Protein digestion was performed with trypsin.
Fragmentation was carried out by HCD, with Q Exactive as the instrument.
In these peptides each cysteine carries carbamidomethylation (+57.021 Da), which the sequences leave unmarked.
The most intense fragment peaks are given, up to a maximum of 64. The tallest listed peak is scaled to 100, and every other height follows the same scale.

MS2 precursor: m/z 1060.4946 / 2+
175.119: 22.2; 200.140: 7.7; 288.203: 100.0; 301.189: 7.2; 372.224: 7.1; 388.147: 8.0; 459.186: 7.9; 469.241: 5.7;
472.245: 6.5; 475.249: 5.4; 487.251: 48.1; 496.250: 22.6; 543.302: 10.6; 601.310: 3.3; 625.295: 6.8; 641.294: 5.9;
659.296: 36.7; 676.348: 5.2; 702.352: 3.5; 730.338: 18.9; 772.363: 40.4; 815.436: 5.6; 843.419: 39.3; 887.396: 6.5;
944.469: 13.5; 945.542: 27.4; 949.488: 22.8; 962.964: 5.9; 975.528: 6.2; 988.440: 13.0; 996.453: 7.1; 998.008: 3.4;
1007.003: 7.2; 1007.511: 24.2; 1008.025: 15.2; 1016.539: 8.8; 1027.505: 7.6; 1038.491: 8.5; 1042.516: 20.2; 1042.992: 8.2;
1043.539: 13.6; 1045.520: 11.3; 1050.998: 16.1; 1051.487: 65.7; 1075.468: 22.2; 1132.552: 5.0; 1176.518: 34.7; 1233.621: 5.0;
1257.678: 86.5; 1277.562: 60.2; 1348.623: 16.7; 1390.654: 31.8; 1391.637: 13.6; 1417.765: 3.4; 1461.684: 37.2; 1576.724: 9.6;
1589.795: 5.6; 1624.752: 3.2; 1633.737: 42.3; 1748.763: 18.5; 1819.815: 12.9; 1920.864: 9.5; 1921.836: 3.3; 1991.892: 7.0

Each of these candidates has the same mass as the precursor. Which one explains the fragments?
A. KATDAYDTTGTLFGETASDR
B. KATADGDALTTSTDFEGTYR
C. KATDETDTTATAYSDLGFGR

Pick B, KATADGDALTTSTDFEGTYR.

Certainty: 99%
Annotation: 175.119 [y1], 200.140 [b2], 301.189 [b3], 372.224 [b4], 469.241 [b5-H2O], 487.251 [b5], 496.250 [y4], 625.295 [y5], 641.294 [b7-H2O], 659.296 [b7], 730.338 [b8], 772.363 [y6], 843.419 [b9], 887.396 [y7], 944.469 [b10], 988.440 [y8], 996.453 [y19++], 1027.505 [b11-H2O], 1045.520 [b11], 1051.487 [precursor-H2O++], 1075.468 [y9], 1132.552 [b12], 1176.518 [y10], 1277.562 [y11], 1348.623 [b14], 1390.654 [y12], 1461.684 [y13], 1576.724 [y14], 1624.752 [b16], 1633.737 [y15], 1748.763 [y16], 1819.815 [y17], 1920.864 [y18], 1991.892 [y19]